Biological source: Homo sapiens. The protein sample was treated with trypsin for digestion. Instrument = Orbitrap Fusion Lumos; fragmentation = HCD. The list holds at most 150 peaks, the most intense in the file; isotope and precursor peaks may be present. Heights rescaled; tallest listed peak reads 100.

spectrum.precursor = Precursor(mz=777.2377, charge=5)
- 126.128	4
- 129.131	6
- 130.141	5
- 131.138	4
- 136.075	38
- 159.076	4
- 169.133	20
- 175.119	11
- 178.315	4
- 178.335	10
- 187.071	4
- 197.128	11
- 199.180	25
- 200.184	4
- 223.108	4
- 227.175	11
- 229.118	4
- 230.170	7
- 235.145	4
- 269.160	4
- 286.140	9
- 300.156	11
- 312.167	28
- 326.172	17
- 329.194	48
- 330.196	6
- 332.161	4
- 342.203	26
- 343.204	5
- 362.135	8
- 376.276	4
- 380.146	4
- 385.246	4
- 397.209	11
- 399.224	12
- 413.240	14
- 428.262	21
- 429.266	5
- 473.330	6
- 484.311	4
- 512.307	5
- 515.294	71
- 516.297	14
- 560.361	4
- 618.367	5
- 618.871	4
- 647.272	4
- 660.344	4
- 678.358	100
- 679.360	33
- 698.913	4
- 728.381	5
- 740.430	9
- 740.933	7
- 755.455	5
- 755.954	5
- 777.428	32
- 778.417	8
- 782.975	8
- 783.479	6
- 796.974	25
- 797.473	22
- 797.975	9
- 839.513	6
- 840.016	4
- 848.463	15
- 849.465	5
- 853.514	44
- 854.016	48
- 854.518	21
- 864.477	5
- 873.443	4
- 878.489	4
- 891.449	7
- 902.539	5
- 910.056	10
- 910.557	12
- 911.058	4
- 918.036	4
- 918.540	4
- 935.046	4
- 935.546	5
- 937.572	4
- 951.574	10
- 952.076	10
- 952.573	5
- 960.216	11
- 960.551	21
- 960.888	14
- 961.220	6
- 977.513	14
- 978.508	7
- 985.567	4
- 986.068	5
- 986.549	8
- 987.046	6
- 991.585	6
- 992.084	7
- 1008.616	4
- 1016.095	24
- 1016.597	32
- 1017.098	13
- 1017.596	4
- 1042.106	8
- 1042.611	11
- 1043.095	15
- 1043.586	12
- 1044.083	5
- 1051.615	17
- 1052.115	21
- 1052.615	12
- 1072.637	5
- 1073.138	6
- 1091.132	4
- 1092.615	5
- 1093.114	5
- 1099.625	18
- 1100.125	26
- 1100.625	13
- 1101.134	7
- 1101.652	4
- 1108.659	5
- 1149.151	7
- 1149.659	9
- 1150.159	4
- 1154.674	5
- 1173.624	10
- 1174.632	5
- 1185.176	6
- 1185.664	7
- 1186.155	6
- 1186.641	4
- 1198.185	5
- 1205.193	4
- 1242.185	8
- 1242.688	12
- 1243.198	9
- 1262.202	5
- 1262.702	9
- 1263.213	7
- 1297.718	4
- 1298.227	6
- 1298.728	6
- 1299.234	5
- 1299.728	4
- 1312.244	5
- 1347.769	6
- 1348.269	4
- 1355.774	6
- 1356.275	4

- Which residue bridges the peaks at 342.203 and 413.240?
  Observed difference: 71.037. Matching residue: alanine (A). Residue mass: 71.037.

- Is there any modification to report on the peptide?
  Affirmative: a TMT 6/10/11-plex tag on K18.

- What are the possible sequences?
  LLDAVDTYIPVPARDLEK[TMT6plex]PFLLPVEAVYSVPGR [0.99]

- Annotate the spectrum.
  126.128 [tag reporter] | 129.131 [tag reporter] | 130.141 [tag reporter] | 131.138 [tag reporter] | 136.075 [imm Y] | 159.076 [DA-CO internal] | 169.133 [PV-CO internal] | 175.119 [y1] | 187.071 [DA internal] | 197.128 [PV internal] | 199.180 [a2] | 200.184 [a2 isotope] | 227.175 [b2] | 229.118 [LD internal] | 230.170 [cleaved tag] | 286.140 [DAV internal] | 300.156 [LDA internal] | 312.167 [y3-NH3] | 326.172 [PVE internal] | 329.194 [y3] | 330.196 [y3 isotope] | 342.203 [b3] | 343.204 [b3 isotope] | 362.135 [DTY-H2O internal] | 380.146 [DTY internal] | 385.246 [a4] | 397.209 [PVEA internal] | 399.224 [LDAV internal] | 413.240 [b4] | 428.262 [y4] | 429.266 [y4 isotope] | 484.311 [a5] | 512.307 [b5] | 515.294 [y5] | 516.297 [y5 isotope] | 660.344 [y6-H2O] | 678.358 [y6] | 679.360 [y6 isotope] | 728.381 [b7] | 848.463 [y8] | 849.465 [y8 isotope] | 873.443 [b8-H2O] | 891.449 [b8] | 960.216 [y24^3+] | 960.551 [y24^3+ isotope] | 960.888 [y24^3+ 2nd isotope] | 961.220 [y24^3+ 3rd isotope] | 977.513 [y9] | 978.508 [y9 isotope] | 1173.624 [y11] | 1174.632 [y11 isotope] | 1242.185 [b20^2+] | 1242.688 [b20^2+ isotope] | 1243.198 [b20^2+ 2nd isotope] | 1297.718 [b12] | 1298.728 [b12 isotope] | 1299.728 [b12 2nd isotope]

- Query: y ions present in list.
  y1, y3, y4, y5, y6, y8, y9, y11 and y24.

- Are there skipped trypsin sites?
  Yes, 1; the enzyme did not cut after R14.

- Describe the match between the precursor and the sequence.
  The theoretical value, m/z 777.2382, yields a relative error of -0.6 ppm.